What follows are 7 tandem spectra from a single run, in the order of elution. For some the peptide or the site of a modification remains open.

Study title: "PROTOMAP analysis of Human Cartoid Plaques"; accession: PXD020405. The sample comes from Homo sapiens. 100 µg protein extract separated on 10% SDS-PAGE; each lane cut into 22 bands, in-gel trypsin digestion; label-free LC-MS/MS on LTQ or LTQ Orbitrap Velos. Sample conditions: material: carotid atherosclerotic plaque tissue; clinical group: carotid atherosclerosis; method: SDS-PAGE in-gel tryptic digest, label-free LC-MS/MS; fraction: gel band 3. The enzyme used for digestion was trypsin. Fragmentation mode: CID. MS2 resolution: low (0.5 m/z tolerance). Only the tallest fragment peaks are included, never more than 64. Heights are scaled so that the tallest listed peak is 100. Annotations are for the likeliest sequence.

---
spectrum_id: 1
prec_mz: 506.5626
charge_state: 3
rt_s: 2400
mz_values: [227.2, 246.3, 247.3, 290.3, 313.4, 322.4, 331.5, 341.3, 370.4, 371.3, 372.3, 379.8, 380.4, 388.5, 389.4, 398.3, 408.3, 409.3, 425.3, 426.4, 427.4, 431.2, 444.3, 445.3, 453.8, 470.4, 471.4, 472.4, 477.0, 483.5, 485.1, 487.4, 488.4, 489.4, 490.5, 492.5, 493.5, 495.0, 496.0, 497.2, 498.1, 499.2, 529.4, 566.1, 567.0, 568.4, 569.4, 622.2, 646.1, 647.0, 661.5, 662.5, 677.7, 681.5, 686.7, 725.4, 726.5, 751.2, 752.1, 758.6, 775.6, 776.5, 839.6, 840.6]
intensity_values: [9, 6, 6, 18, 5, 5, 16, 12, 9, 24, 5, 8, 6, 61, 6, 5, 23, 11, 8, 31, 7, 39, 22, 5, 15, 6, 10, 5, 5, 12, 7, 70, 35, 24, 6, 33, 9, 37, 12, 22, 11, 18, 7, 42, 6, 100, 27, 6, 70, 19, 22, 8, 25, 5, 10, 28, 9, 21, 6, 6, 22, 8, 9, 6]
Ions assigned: no assignments
Peptide call: no peptide assigned

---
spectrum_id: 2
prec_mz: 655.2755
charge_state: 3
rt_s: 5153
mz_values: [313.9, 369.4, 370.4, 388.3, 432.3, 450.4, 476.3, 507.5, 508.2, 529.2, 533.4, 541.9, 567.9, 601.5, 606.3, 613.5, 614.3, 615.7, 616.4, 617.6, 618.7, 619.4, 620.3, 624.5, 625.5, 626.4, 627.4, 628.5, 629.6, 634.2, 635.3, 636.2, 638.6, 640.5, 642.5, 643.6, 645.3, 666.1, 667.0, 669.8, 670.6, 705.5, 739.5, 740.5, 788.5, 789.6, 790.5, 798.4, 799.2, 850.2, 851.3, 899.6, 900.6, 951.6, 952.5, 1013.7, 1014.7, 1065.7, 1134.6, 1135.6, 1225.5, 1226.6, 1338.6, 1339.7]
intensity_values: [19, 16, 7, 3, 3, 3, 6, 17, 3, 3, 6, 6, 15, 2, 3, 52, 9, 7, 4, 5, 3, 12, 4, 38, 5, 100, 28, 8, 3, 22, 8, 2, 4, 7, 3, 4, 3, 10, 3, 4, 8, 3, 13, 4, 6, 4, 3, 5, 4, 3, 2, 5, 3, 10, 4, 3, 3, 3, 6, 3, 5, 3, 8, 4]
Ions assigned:
  369.4 y3 +PPR
  626.4 y5 +PC[Carbamidomethyl]
  313.9 y5(2+)
  739.5 y6 +L
  899.6 y7 +C[Carbamidomethyl]
  450.4 y7(2+)
  1013.7 y8 +N
  507.5 y8(2+)
  617.6 y10(2+) +GY
  666.1 y11(2+) +P
  634.2 b5
  788.5 b7 +PG
  951.6 b8 +Y
  476.3 b8(2+)
  533.4 b9(2+) +N
  1225.5 b10 +C[Carbamidomethyl]
  613.5 b10(2+)
  1338.6 b11 +L
  798.4 b13(2+) +PC[Carbamidomethyl]
  606.3 a5
  627.4 y5 isotope
  635.3 b5 isotope
  740.5 y6 isotope
  900.6 y7 isotope
  952.5 b8 isotope
  1014.7 y8 isotope
  1226.6 b10 isotope
  1339.7 b11 isotope
Peptide call: C[Propionamide]ENTDPGYNC[Carbamidomethyl]LPC[Carbamidomethyl]PPR
Certainty: favoured

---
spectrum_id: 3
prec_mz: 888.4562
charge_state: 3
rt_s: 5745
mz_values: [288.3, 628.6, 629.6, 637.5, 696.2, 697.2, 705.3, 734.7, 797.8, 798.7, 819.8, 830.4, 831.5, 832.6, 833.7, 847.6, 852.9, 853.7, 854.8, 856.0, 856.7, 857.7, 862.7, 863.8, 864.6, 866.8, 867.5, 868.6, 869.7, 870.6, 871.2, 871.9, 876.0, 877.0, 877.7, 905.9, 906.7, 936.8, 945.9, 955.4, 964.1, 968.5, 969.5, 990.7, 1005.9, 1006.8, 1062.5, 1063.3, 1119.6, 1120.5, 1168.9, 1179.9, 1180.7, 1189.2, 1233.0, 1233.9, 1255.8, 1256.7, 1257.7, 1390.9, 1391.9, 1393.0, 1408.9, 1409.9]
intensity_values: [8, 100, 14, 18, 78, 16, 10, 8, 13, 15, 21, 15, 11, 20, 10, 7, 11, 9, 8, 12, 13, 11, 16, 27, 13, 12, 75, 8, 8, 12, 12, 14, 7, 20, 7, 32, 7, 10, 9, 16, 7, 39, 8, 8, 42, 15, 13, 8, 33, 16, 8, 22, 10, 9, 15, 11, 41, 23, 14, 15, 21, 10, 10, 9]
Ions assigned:
  832.6 y7
  990.7 y9 +GT
  1255.8 y12 +PPA
  628.6 y12(2+)
  734.7 y14(2+) +PD
  798.7 y15(2+) +K
  856.0 y16(2+) +D
  905.9 y17(2+) +V
  955.4 y18(2+) +V
  1005.9 y19(2+) +T
  1062.5 y20(2+) +L
  1119.6 y21(2+) +N
  1168.9 y22(2+) +V
  1233.0 y23(2+) +Q
  1408.9 b13
  705.3 b13(2+)
  696.2 b13-H2O(2+) or b13-NH3(2+)
  833.7 y7 isotope
  1256.7 y12 isotope
  1409.9 b13 isotope
Peptide call: QAQVNLTVVDKPDPPAGTPC[Carbamidomethyl]ASD[Methyl]IR
Certainty: probable

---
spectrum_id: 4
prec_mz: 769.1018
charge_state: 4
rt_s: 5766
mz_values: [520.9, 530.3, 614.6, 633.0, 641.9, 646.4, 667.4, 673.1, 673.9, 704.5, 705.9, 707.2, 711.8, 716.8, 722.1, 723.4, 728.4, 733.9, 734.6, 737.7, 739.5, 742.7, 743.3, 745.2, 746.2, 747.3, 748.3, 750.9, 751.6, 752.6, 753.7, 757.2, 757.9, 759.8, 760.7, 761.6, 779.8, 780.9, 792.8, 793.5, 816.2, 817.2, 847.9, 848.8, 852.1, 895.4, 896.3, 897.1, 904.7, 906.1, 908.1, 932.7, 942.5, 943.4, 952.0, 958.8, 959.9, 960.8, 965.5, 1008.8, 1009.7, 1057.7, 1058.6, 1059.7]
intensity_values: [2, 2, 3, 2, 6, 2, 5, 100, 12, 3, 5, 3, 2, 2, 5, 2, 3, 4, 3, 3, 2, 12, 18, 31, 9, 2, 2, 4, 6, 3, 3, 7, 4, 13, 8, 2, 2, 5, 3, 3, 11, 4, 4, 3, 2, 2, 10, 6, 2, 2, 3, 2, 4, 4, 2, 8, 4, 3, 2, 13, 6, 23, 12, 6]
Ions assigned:
  745.2 y13(2+)
  816.2 y15(2+) +AA
  896.3 y16(2+) +C[Carbamidomethyl]
  1008.8 y18(2+) +PQ
  673.1 y18(3+)
  1057.7 b8
Peptide call: KLYDYC[Carbamidomethyl]DVPQC[Carbamidomethyl]AAPSFDC[Carbamidomethyl]GKPQ[Deamidated]VEPK
Certainty: favoured

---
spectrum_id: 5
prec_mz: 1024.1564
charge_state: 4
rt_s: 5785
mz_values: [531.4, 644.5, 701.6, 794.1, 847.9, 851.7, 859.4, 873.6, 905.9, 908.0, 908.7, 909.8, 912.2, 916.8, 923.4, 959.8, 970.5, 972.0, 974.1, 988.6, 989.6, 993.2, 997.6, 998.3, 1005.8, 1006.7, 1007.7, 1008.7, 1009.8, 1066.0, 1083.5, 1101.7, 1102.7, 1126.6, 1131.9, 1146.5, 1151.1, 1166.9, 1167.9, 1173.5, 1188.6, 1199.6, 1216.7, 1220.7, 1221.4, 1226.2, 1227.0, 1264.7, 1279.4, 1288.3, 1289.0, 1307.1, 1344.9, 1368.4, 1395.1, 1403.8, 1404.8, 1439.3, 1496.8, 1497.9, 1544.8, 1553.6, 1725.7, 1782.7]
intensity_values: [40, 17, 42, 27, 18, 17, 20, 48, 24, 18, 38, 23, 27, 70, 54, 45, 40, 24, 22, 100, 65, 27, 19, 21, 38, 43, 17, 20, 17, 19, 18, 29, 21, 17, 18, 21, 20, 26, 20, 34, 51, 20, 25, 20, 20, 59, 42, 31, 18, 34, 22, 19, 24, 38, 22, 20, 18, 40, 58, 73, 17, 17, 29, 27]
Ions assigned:
  531.4 y4
  644.5 y5 +I
  701.6 y6 +G
  873.6 y8 +GD
  988.6 y9 +D
  1101.7 y10 +I
  1216.7 y11 +D
  1146.5 y22(2+)
  794.1 b13(2+)
  851.7 b14(2+) +D
  1166.9 b20(2+)
  1368.4 b24(2+)
  1553.6 b28(2+)
  1725.7 b32(2+)
  1395.1 b25-H2O(2+)
  1544.8 b28-H2O(2+)
  989.6 y9 isotope
Peptide call: C[Carbamidomethyl]DNC[Carbamidomethyl]PYNHNPDQADTDNN[Deamidated]GEGDAC[Carbamidomethyl]AADIDGDGILNER
Certainty: outside chance
Close rivals: C[Carbamidomethyl]DN[Deamidated]C[Carbamidomethyl]PYNHNPDQADTDNNGEGDAC[Carbamidomethyl]AADIDGDGILNER [outside chance]; C[Carbamidomethyl]DNC[Carbamidomethyl]PYNHN[Deamidated]PDQADTDNNGEGDAC[Carbamidomethyl]AADIDGDGILNER [outside chance]; C[Carbamidomethyl]DNC[Carbamidomethyl]PYN[Deamidated]HNPDQADTDNNGEGDAC[Carbamidomethyl]AADIDGDGILNER [outside chance]

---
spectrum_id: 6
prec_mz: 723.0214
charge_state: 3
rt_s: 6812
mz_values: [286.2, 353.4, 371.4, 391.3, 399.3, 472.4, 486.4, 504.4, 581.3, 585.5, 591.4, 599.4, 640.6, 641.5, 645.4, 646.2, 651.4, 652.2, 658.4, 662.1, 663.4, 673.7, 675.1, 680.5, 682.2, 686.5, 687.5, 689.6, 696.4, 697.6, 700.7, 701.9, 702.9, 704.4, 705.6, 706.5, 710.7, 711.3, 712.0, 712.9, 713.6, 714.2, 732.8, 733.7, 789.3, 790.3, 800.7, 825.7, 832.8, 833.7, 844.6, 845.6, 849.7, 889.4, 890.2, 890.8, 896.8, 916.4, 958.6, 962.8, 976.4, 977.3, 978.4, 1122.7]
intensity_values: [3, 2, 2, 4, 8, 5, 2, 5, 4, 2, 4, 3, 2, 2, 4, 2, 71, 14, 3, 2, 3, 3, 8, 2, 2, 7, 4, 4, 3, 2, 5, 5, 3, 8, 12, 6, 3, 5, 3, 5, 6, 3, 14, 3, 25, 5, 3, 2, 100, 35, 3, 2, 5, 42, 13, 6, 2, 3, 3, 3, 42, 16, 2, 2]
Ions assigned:
  705.6 y6
  732.8 y13(2+)
  789.3 y14(2+) +L
  832.8 y15(2+) +S
  976.4 y17(2+) +C[Propionamide]L
  651.4 y17(3+)
  391.3 b3 +TDC[Propionamide]
  504.4 b4 +L
  704.4 b6 +SL
  889.4 y8 or y16(2+)
  706.5 y6 isotope
Peptide call: TDC[Propionamide]LSLPSFENAIPM[Oxidation]GEKK
Certainty: outside chance
Close rivals: TDC[Propionamide]LSLPSFENAIP[Oxidation]MGEKK [outside chance]

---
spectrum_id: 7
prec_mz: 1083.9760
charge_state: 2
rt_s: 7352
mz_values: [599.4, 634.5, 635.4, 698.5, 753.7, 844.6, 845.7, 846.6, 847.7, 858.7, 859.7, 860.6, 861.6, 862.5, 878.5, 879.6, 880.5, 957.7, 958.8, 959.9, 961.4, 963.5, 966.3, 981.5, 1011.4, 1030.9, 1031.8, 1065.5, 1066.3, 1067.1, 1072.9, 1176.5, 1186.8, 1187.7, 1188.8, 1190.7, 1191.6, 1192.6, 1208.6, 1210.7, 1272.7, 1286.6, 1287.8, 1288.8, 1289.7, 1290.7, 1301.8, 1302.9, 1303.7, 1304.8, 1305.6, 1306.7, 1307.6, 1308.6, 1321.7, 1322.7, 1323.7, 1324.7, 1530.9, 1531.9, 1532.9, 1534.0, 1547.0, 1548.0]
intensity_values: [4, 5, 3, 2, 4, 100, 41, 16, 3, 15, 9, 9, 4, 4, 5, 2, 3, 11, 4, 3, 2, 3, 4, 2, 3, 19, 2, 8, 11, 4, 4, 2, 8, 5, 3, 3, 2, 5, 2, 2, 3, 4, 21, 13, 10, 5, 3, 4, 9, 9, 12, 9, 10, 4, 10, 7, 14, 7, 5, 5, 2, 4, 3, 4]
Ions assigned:
  634.5 y5
  844.6 y7 +PI
  957.7 y8 +I
  1186.8 y10 +ND
  1287.8 y11 +T
  1547.0 y13 +GW[Oxidation]
  880.5 b7
  981.5 b8 +T
  1210.7 b10 +ND
  1323.7 b11 +I
  862.5 b7-H2O
  963.5 b8-H2O
  1192.6 b10-H2O
  1305.6 b11-H2O
  635.4 y5 isotope
  845.7 y7 isotope
  958.8 y8 isotope
  1187.7 y10 isotope
  1288.8 y11 isotope
  1306.7 b11-H2O isotope
  1324.7 b11 isotope
Peptide call: EC[Carbamidomethyl]DTDGW[Oxidation]TNDIPIC[Carbamidomethyl]EVVK
Certainty: outside chance